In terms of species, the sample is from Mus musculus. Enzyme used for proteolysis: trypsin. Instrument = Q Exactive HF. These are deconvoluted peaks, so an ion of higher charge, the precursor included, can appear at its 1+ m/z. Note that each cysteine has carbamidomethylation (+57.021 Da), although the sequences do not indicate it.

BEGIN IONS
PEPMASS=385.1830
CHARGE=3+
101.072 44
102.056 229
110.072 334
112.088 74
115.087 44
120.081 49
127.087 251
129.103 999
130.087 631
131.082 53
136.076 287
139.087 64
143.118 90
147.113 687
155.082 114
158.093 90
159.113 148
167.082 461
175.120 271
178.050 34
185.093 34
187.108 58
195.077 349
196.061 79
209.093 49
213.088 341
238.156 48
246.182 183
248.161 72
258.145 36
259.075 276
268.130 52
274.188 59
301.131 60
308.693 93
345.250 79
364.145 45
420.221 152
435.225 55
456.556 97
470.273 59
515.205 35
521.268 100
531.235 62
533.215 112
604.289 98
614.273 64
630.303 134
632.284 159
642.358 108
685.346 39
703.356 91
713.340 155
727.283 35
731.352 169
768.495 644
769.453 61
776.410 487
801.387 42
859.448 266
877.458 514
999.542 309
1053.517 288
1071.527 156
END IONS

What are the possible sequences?
* EM(+15.99)TCRDVVK | 0.99

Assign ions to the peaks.
ion	m/z
y(1)	147.113
y(2)	246.182
y(3)	345.250
y(5) 2+	308.693
y(6)	776.410
y(7)	877.458
y(1)-H2O	129.103
y(1)-NH3	130.087
y(7)-H2O	859.448
b(2)-CH4SO	213.088
b(2)-H2O	259.075
a(1)	102.056
internal RDVV	470.273
internal CRDV	531.235
internal TCRD	533.215
immonium R-NH3	112.088

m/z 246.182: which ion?
You are looking at y(2) at m/z 246.182, which corresponds to the last 2 residues (VK), charge 1+.